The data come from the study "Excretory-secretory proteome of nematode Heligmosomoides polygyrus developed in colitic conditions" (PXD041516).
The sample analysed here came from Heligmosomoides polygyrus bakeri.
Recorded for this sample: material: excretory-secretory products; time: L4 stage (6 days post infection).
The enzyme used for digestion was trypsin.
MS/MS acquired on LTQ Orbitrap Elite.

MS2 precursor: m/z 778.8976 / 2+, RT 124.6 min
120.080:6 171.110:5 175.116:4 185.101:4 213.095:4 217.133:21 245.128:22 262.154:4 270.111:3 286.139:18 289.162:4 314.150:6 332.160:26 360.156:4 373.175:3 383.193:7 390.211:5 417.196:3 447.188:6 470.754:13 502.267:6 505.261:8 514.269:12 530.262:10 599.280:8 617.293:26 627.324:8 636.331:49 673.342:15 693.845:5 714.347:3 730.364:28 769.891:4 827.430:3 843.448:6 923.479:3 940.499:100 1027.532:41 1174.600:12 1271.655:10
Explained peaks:
ion	m/z
immonium F	120.080
internal PF-CO	217.133
internal PF	245.128
b3	286.139
y2	289.162
internal PFS-H2O	314.150
internal PFS	332.160
internal DPF	360.156
b4	383.193
y3	390.211
internal DPFS	447.188
y8++	470.754
a5	502.267
y9-H2O++	505.261
y9++	514.269
b5	530.262
b6-H2O	599.280
b6	617.293
y11-H2O++	627.324
y11++	636.331
y5	673.342
y12++	693.845
b7	714.347
y6	730.364
precursor-H2O++	769.891
b8	827.430
y7	843.448
y8-NH3	923.479
y8	940.499
y9	1027.532
y10	1174.600
y11	1271.655
Match: LGDPFSPLGPWTNR
Match confidence: firm
Mods: none; Elemental formula: C72H105N19O20; Theoretical neutral mass: 1555.7783 Da; Error: +1.5 ppm; Matched intensity: 94%; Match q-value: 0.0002